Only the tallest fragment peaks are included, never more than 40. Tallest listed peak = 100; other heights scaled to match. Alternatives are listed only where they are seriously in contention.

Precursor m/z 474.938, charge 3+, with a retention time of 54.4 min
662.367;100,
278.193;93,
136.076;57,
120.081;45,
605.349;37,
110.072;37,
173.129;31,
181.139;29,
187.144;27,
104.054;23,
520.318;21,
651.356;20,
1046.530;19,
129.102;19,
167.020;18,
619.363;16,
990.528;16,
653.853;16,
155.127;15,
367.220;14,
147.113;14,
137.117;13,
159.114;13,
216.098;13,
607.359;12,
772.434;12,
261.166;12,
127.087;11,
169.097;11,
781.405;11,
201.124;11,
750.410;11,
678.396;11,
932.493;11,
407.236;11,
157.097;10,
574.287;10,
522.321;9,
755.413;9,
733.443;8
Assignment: VNGR[Label:13C(6)]PLEMIEPR[Label:13C(6)] [99%]
Modified residues: a heavy SILAC label on R4 and a heavy SILAC label on R12 | Molecular formula: C48[13C]12H103N19O18S | Theoretical neutral mass: 1421.7852 Da | Explained intensity: 46% | Protein's organism: Homo sapiens
What each peak is:
662.367;100 (y11^2),
278.193;93 (y2),
136.076;57 (unknown),
120.081;45 (unknown),
605.349;37 (y10^2),
110.072;37 (unknown),
173.129;31 (unknown),
181.139;29 (y1),
187.144;27 (unknown),
104.054;23 (immonium M),
520.318;21 (y4),
651.356;20 (y5),
1046.530;19 (unknown),
129.102;19 (unknown),
167.020;18 (unknown),
619.363;16 (unknown),
990.528;16 (y8),
653.853;16 (y11-NH3^2),
155.127;15 (unknown),
367.220;14 (unknown),
147.113;14 (unknown),
137.117;13 (unknown),
159.114;13 (unknown),
216.098;13 (unknown),
607.359;12 (unknown),
772.434;12 (b7),
261.166;12 (y2-NH3),
127.087;11 (unknown),
169.097;11 (unknown),
781.405;11 (unknown),
201.124;11 (unknown),
750.410;11 (unknown),
678.396;11 (unknown),
932.493;11 (unknown),
407.236;11 (y3),
157.097;10 (unknown),
574.287;10 (unknown),
522.321;9 (unknown),
755.413;9 (b7-NH3),
733.443;8 (unknown)

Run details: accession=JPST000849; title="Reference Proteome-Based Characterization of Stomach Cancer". Sample: Homo sapiens. Conditions of this sample: strain: SNU-16; material: cells; health: stomach cancer; fraction: fraction 6. enzyme=trypsin. Measured on Q Exactive (HCD).